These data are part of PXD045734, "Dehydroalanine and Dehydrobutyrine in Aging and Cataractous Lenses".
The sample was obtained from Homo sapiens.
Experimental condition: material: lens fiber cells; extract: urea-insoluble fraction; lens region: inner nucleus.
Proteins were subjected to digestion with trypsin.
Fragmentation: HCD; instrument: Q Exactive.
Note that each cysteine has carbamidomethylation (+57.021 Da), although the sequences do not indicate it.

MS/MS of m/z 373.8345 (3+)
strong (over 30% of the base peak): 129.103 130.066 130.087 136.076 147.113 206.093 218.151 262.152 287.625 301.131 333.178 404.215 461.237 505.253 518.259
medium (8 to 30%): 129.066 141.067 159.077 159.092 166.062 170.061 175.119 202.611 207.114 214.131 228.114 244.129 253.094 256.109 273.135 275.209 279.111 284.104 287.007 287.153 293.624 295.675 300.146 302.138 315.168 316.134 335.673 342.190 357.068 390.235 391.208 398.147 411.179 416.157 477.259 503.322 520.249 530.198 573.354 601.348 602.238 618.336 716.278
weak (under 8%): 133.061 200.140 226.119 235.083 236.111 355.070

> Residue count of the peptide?
The peptide has 10 residues.

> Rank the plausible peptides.
YHDWGGADAK (prob. 99%)

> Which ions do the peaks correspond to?
int(GA) at 129.066; y1-H2O at 129.103; y1-NH3 at 130.087; Imm-Y at 136.076; y1 at 147.113; Imm-W at 159.092; y2-H2O at 200.140; y4^2+ at 202.611; y2 at 218.151; int(HD) at 253.094; a2 at 273.135; b2 at 301.131; y3-H2O at 315.168; y3 at 333.178; b3-H2O at 398.147; y4 at 404.215; b3 at 416.157; y5 at 461.237; y6 at 518.259; b4 at 602.238; b6 at 716.278
Likely co-fragmented peptide: GRQYLLDKK (3+, m/z 374.22): b2 at 214.131; y2 at 275.209; b3 at 342.190; y3 at 390.235; y4 at 503.322; b4 at 505.253; b5 at 618.336